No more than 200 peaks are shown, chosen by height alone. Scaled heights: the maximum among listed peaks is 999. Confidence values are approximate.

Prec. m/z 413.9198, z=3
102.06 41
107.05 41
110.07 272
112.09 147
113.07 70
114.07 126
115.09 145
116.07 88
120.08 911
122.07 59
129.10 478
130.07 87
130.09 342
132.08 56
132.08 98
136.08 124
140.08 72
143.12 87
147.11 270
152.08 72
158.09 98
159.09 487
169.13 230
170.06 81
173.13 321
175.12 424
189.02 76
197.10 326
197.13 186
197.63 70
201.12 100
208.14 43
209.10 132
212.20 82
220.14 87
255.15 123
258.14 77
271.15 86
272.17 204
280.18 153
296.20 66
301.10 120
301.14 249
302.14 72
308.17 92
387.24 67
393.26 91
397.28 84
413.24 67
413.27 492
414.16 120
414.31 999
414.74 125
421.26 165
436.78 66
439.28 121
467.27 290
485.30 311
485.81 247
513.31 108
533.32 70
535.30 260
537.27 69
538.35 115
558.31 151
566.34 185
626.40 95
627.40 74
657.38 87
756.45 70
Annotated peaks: y1 175.12; y2 272.17; y6^2+ 387.24; y7^2+ 436.78; y8^2+ 485.30; b2 271.15; b4 467.27; b5 566.34; b9^2+ 533.32; y1-NH3 158.09; y2-NH3 255.15; y4-NH3 558.31; y5-NH3 657.38; y6-NH3 756.45; a4 439.28; a5 538.35; int PVV 296.20; imm(R-NH3) 112.09; imm(F) 120.08; y8^2+ isotope 485.81
Leading candidate: [Carbamidomethyl]-GRPVVVFRPR
Confidence in the match: 65%

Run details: Source organism: Rattus norvegicus. Conditions of this sample: method: nanoLC-MS/MS, data-dependent acquisition, label-free. Digest: trypsin.